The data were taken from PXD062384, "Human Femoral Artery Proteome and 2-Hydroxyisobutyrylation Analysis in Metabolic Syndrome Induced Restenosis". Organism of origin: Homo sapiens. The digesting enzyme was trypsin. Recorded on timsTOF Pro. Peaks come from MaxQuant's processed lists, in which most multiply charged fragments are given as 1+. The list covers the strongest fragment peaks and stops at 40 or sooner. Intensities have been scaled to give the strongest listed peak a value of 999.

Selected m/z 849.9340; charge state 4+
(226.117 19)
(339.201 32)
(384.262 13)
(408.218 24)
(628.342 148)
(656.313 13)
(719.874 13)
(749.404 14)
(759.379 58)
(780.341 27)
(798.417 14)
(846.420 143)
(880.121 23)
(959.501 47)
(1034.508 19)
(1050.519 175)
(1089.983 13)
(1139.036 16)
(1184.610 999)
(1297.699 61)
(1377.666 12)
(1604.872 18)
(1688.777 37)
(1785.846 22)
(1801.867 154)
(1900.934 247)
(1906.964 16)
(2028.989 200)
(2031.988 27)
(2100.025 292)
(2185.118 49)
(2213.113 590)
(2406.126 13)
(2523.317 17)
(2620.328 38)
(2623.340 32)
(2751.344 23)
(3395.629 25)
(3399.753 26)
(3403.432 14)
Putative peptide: C(cys)TATNAAGTTQSHVLLLVQALPQISMPQEVR
Confidence: 35%
Lower-ranked matches: nothing close
Marked peaks:
- y(10), 1184.610
- b(21), 2213.113
- b(20), 2100.025
- b(18), 1900.934
- b(19), 2028.989
- b(20)^2, 1050.519
- b(17), 1801.867
- y(5), 628.342
- y(7), 846.420
- y(11), 1297.699
- y(6), 759.379
- a(21), 2185.118
- y(8), 959.501
- b(25)-18, 2620.328
- b(16), 1688.777
- internal PQ, 226.117